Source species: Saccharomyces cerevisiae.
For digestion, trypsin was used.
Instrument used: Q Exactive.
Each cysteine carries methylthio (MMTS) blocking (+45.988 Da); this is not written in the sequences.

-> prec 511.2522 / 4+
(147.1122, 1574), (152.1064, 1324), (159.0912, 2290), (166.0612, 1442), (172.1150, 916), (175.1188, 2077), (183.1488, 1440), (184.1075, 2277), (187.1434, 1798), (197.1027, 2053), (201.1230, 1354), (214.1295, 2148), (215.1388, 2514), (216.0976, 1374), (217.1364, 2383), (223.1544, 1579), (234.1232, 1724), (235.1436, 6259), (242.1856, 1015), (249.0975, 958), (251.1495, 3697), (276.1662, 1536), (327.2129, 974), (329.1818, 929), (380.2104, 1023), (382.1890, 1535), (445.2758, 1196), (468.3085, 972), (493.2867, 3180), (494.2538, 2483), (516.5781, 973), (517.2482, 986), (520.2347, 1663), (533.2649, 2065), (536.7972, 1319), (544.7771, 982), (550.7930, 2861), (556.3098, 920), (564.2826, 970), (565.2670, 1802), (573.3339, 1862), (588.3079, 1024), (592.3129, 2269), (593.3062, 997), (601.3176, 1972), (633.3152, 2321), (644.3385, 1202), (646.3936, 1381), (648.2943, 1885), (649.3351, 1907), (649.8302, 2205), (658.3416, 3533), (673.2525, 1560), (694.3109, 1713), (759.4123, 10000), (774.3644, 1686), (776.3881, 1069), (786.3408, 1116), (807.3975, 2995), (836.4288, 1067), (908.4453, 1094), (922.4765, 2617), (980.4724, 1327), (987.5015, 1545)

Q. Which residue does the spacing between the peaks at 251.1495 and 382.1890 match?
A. The step is 131.0395; methionine (M) has residue mass 131.0405 and matches it.

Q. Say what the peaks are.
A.
- 175.1188: y1
- 223.1544: a2
- 251.1495: b2
- 276.1662: y2
- 382.1890: b3
- 516.5781: y13+++
- 533.2649: y4
- 648.2943: y5
- 774.3644: y13++
- 776.3881: y6
- 980.4724: y8

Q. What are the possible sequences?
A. LHMLPADHFGFKDQETR
Estimated probability: 0.99
Runners-up: -

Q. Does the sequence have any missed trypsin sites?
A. 1 found, after K12.

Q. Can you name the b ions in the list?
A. b2 and b3.

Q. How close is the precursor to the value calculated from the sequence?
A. Using the theoretical m/z of 511.2533, one obtains an error of -2.1 ppm.